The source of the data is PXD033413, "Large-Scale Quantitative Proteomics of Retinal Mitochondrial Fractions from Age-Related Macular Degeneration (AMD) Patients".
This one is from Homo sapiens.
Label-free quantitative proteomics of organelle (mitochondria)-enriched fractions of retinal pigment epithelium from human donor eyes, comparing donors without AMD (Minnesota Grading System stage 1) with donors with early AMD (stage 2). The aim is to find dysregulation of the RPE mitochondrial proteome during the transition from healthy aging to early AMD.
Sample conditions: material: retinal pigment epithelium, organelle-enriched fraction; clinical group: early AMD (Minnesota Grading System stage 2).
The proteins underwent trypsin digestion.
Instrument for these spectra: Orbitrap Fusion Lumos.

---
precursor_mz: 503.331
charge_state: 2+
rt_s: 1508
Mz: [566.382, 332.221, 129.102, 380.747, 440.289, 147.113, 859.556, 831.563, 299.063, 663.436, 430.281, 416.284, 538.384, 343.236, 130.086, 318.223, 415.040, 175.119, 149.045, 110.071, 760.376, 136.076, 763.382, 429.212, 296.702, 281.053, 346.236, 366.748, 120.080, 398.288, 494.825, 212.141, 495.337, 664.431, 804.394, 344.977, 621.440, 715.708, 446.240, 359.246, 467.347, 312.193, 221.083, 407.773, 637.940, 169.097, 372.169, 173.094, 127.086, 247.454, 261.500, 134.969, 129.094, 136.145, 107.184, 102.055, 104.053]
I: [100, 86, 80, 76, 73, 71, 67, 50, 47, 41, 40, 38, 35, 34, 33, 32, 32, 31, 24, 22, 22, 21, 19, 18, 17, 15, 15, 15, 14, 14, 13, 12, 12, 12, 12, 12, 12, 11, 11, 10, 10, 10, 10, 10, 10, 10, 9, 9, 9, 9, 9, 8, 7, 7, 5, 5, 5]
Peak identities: 147.113 [y1], 343.236 [y3], 440.289 [y4], 398.288 [b3], 566.382 [b5], 663.436 [b6], 332.221 [b6^2], 380.747 [b7^2], 859.556 [b8], 430.281 [b8^2], 129.102 [y1-H2O], 130.086 [y1-NH3], 538.384 [a5], 831.563 [a8], 494.825 [precursor-NH3^2], 169.097 [int PA]
First choice: RKLPAPPVK (prob. 0.99)
PTMs: none
Elemental formula: C47H84N14O10
Matched intensity: 57%
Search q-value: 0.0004
Protein match: Rab effector MyRIP (MYRIP, Q8NFW9)
Taxon: Homo sapiens
Neutral mass: 1004.647 Da
Order taken from the database: R1-L3, P4-A5